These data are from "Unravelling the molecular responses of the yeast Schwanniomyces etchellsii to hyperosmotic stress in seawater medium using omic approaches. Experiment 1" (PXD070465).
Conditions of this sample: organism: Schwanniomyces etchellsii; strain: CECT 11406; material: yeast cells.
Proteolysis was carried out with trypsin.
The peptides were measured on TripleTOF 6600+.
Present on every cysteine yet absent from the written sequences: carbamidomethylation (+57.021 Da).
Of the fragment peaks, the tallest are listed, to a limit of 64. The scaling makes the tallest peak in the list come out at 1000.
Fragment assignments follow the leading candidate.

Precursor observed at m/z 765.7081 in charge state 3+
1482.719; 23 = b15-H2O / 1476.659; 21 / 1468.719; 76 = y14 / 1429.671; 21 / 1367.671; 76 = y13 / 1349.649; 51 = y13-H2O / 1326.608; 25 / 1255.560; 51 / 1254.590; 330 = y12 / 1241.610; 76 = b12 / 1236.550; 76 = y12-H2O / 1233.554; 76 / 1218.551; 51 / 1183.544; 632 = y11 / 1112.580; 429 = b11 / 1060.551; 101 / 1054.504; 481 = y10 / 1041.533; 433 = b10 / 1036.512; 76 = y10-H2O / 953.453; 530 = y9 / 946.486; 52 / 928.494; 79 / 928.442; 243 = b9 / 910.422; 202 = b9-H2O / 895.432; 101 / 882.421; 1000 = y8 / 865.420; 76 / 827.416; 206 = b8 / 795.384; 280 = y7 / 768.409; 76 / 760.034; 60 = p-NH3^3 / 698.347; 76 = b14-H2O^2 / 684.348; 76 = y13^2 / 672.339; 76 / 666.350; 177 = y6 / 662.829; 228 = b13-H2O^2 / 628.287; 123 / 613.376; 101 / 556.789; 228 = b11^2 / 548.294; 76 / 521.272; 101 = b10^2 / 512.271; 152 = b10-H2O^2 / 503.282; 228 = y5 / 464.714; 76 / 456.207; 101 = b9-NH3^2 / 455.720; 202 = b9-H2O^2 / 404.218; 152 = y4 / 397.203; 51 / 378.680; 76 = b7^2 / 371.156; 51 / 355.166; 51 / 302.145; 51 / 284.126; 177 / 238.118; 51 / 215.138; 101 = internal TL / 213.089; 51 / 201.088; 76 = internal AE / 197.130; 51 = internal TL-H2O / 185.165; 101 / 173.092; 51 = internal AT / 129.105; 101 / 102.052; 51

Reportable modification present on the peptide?
No, nothing to report.

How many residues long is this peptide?
It contains 22 residues.

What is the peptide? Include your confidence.
KAANNEQATLAETASEYVDAAK (99%)

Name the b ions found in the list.
b7, b8, b9, b10, b11 and b12.

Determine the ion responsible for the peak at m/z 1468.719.
m/z 1468.719 is identified as y14, representing the last 14 residues (TLAETASEYVDAAK), charge 1+.

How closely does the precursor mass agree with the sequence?
The calculated m/z comes out at 765.7082, for an error of -0.1 ppm.

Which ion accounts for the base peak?
m/z 882.421: y8, the last 8 residues (SEYVDAAK), charge 1+.